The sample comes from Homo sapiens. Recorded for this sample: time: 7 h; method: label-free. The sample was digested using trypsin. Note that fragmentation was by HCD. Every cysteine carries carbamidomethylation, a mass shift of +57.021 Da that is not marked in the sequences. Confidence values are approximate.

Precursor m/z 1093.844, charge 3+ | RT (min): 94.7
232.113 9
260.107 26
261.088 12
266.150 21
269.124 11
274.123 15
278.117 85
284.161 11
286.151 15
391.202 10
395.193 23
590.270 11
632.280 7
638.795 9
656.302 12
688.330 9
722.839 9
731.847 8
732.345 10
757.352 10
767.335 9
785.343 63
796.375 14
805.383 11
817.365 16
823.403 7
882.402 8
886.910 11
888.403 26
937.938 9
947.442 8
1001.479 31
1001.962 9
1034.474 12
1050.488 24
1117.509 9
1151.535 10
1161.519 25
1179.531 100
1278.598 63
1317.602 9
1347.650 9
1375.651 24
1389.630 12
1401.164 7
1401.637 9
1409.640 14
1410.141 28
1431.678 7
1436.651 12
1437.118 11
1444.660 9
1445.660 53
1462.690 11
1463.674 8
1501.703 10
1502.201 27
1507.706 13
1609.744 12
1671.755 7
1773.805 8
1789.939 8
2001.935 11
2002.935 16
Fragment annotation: 278.117 = y2 | 391.202 = y3 | 947.442 = y8 | 1034.474 = y9 | 1278.598 = y11 | 1507.706 = y13 | 286.151 = b2 | 656.302 = b6 | 785.343 = b7 | 882.402 = b8 | 1050.488 = b10 | 1179.531 = b11 | 590.270 = b11^2+ | 638.795 = b12^2+ | 1375.651 = b13 | 688.330 = b13^2+ | 1462.690 = b14 | 731.847 = b14^2+ | 1609.744 = b15 | 805.383 = b15^2+ | 886.910 = b16^2+ | 2001.935 = b18 | 1409.640 = b25^2+ | 1501.703 = b27^2+ | 260.107 = y2-18 | 1389.630 = y12-17 | 269.124 = b2-17 | 767.335 = b7-18 | 1161.519 = b11-18 | 1445.660 = b14-17 | 722.839 = b14-18^2+ | 796.375 = b15-18^2+ | 1436.651 = b26-17^2+ | 757.352 = a7 | 1151.535 = a11 | 1347.650 = a13 | 266.150 = PPA internal | 274.123 = LC internal | 284.161 = PVS internal | 395.193 = EPPA internal | 632.280 = PFSHY internal | 732.345 = b14^2+ isotope | 1410.141 = b25^2+ isotope | 1502.201 = b27^2+ isotope | 2002.935 = b18 isotope
Matches:
* ERPGSEEPPAEPVSFYTQPFSHYGQALCV	99%
Mods: only the fixed ones | Theoretical neutral mass: 3278.4979 Da | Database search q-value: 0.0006 | Protein: Aminopeptidase B (RNPEP, Q9H4A4) | Order not shown by the fragments: E1-R2, P3-E6, P9-A10, T17-Q18, P19-F20, H22-Q25, C28-V29